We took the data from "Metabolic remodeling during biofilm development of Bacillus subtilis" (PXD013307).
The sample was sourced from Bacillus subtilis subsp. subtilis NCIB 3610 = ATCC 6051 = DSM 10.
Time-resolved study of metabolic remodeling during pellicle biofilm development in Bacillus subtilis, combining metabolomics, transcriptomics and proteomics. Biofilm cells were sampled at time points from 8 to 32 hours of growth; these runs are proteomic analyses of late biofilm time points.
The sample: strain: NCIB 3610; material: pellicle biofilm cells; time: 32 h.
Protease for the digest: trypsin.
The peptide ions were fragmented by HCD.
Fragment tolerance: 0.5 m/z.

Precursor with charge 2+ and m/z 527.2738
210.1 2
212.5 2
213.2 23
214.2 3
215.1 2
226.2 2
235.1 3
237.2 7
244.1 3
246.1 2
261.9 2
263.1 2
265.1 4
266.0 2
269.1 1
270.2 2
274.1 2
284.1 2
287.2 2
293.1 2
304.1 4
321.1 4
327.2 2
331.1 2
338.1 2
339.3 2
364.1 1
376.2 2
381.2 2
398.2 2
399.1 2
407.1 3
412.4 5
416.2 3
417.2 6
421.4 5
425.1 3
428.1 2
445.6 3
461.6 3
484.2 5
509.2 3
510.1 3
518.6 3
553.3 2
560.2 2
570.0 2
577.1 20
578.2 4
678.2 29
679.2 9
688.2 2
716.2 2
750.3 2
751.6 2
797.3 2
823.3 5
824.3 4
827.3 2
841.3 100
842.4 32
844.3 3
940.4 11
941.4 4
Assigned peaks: b2 at 213.2, y2 at 304.1, b3 at 376.2, y3 at 417.2, y4-NH3 at 560.2, y4 at 577.1, y4 iso1 at 578.2, y5 at 678.2, y5 iso1 at 679.2, y6-H2O at 823.3, y6 at 841.3, y6 iso1 at 842.4, y7 at 940.4, y7 iso1 at 941.4
Sequences that fit:
1. LVYTC(cam)IER [near certain, 99%]
Theoretical neutral mass: 1052.5325 Da
Matched intensity: 66%
Backbone bonds with an ion: 6 of 7
From protein: Argininosuccinate lyase (argH, O34858)
Precursor neutral mass: 1052.533 Da